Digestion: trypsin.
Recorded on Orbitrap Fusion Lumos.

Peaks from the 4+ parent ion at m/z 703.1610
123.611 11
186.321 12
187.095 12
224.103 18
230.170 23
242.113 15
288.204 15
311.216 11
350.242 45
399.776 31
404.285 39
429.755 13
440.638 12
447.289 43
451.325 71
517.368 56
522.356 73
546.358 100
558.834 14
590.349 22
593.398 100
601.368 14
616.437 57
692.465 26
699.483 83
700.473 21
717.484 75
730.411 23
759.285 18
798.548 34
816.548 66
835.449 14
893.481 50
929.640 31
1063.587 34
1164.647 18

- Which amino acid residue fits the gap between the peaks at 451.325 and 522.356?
  A difference of 71.031 is observed; it matches alanine (A), residue mass 71.037.

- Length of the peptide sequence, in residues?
  Its length is 21 residues.

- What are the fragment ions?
  451.325 y_1 +K[+304.2071], 522.356 y_2 +A, 593.398 y_3 +A, 692.465 y_4 +V, 404.285 b_1 +[+304.2071]-V, 517.368 b_2 +L, 616.437 b_3 +V, 717.484 b_4 +T, 816.548 b_5 +V, 929.640 b_6 +L, 601.368 y_9-H2O 2+, 699.483 b_4-H2O, 798.548 b_5-H2O

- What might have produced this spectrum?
  [+304.2071]-VLVTVLTSDQTEDVLEAVAAK[+304.2071] (confidence 99%)

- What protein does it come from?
  Sorting nexin-17 (Snx17, Q8BVL3), residues 129 to 149.

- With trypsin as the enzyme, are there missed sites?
  No, none.

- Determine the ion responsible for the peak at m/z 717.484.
  You are looking at b_4 at m/z 717.484, which corresponds to the first 4 residues (VLVT), charge 1+.